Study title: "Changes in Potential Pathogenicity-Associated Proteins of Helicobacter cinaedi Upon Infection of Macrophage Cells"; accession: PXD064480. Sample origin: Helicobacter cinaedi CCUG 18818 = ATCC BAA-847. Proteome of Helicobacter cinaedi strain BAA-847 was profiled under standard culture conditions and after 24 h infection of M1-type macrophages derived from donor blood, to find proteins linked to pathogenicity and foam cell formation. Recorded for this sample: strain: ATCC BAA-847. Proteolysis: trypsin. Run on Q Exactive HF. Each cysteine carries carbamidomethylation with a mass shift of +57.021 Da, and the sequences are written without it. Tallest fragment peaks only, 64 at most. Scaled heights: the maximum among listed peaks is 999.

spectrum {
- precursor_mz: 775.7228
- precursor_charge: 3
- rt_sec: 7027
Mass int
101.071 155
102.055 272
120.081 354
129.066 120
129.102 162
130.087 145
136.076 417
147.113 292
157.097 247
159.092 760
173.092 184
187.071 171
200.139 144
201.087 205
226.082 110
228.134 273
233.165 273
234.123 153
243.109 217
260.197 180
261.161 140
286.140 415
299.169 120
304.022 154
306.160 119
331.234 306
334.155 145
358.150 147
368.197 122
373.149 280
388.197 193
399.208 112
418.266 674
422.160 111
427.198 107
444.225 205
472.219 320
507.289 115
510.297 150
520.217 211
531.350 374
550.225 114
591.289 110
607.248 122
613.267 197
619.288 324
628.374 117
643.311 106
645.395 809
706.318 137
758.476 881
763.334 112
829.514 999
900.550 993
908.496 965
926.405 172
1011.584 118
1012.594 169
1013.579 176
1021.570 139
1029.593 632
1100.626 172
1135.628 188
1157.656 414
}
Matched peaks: 147.113 (y_1+), 260.197 (y_2+), 331.234 (y_3+), 418.266 (y_4+), 531.350 (y_5+), 645.395 (y_6+), 758.476 (y_7+), 829.514 (y_8+), 900.550 (y_9+), 1029.593 (y_10+), 1100.626 (y_11+), 1157.656 (y_12+), 157.097 (b_2+), 286.140 (b_3+), 472.219 (b_4+), 619.288 (b_5+), 706.318 (b_6+), 763.334 (b_7+), 926.405 (b_8+), 130.087 (y_1-NH3+), 1011.584 (y_10-H2O+), 129.102 (a_2+), 444.225 (a_4+), 591.289 (a_5+), 129.066 (int. GA), 173.092 (int. AE-CO), 187.071 (int. GE), 200.139 (int. LN-CO), 201.087 (int. AE), 228.134 (int. LN), 243.109 (int. NQ), 299.169 (int. ALN), 306.160 (int. WF-CO), 334.155 (int. WF), 373.149 (int. GEW), 520.217 (int. GEWF), 101.071 (immonium Q), 102.055 (immonium E), 120.081 (immonium F), 136.076 (immonium Y), 159.092 (immonium W)
Candidate: VGEWFSGYNQGAEAALNISALK, 0.99
Mods: none; Molecular formula: C105H157N27O33; Mass error: +1.2 ppm; Source protein: Outer membrane protein (HCBAA847_1840, A0AAI8QHQ9); Position in protein: 146-167; Species: Helicobacter cinaedi; Residues the ladder does not order: V1-G2, N9-Q10